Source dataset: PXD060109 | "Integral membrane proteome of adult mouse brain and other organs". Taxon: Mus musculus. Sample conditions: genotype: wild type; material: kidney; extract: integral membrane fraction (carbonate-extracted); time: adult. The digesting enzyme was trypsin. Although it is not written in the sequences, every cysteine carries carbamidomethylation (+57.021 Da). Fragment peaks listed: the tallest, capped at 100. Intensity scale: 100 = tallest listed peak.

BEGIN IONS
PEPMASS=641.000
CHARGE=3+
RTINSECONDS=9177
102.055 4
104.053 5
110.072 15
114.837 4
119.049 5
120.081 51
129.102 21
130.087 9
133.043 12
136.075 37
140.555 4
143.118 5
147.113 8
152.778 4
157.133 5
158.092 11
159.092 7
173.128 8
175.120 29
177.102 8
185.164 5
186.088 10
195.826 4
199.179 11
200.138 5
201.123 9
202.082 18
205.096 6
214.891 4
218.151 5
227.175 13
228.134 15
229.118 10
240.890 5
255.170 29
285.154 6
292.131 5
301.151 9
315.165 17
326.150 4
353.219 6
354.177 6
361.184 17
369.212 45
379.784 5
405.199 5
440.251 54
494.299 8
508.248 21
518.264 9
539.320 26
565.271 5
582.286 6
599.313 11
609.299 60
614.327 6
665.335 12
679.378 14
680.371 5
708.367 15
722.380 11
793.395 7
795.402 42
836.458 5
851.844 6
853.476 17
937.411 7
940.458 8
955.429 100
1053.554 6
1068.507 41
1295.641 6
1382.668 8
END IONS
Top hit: [Formyl]-LINAVSNIICSVTFGER
Posterior probability: 85%
Calculated monoisotopic mass: 1919.9775 Da
Matched intensity: 71%
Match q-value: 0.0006
Observed mass: 1919.978 Da
Residues the ladder does not order: L1-I2, N7-I8, G15-E16
Fragment ions: 102.055: immonium E; 120.081: immonium F; 133.043: immonium C(cam); 158.092: y(1)-17; 173.128: int(VT-28); 175.120: y(1); 177.102: int(FG-28); 186.088: int(NA); 200.138: int(IN-28); 201.123: int(VT); 202.082: int(SN); 205.096: int(FG); 227.175: a(2); 228.134: int(IN); 255.170: b(2); 285.154: int(NAV); 301.151: int(VSN); 315.165: int(SNI); 361.184: y(3); 369.212: b(3); 440.251: b(4); 508.248: y(4); 518.264: y(14)^3; 539.320: b(5); 609.299: y(5); 708.367: y(6); 722.380: b(7)-18; 795.402: y(7); 836.458: b(8)-17; 853.476: b(8); 937.411: y(8)-18; 955.429: y(8); 1068.507: y(9); 1295.641: y(11); 1382.668: y(12)